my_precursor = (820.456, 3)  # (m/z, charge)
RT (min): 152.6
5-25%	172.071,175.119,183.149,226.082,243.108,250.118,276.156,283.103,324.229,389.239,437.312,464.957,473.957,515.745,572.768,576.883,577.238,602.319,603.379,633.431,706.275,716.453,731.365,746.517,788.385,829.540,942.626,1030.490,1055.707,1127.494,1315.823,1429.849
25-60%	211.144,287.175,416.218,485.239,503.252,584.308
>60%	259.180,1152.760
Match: (+26.02)-FLESVEGNQNYPLLLLTLLEK
ID confidence: fairly confident, 90%
Matched intensity: 83% | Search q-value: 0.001 | Protein's organism: Homo sapiens
Peak labels: y10 1152.760 | a2 259.180 | b2 287.175 | b5-H2O 584.308 | b4-H2O 485.239 | b3 416.218 | b4 503.252 | internal PL 211.144 | y8 942.626 | y6 716.453 | y7 829.540 | internal PL-CO 183.149 | b6 731.365 | y10++ 576.883 | y9 1055.707 | internal PLL 324.229 | internal NQ 243.108 | b5 602.319 | internal PLLL 437.312 | y2 276.156 | y11 1315.823 | y3 389.239 | internal GN 172.071 | b9 1030.490 | b7 788.385 | b10-NH3 1127.494

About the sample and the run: Source organism: Homo sapiens. Digestion of the proteins employed trypsin. Acquisition details: instrument Q Exactive Plus, fragmentation HCD.